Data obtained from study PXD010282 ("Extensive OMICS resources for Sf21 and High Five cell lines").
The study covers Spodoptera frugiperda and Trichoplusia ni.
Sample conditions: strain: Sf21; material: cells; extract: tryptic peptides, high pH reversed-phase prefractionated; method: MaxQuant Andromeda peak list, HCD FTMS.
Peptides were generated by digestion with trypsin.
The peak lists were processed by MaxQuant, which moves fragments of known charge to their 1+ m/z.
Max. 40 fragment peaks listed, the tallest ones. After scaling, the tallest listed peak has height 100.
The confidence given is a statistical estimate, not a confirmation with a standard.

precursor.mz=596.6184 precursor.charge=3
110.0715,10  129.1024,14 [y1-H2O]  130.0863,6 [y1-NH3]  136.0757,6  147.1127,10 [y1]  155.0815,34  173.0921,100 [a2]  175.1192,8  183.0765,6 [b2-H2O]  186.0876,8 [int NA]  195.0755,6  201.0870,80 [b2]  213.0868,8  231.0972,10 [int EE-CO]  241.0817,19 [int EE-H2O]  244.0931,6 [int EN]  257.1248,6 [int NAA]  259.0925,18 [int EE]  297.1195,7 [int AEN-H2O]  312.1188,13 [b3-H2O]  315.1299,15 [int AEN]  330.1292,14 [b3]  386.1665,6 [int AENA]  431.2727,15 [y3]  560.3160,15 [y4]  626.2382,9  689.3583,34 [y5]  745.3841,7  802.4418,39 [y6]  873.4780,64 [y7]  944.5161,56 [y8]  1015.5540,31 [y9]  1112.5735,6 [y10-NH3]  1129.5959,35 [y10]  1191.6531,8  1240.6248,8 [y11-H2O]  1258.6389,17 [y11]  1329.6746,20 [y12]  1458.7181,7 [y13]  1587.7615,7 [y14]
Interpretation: AEEEAENAAALEEQRK - confident, 99%
Elemental formula: C72H118N22O31 | Calculated mass: 1786.8333 Da | Precursor mass error: +0.0 ppm | Bonds covered: 13 of 15 | Residues the ladder does not order: A1-E2, Q14-R15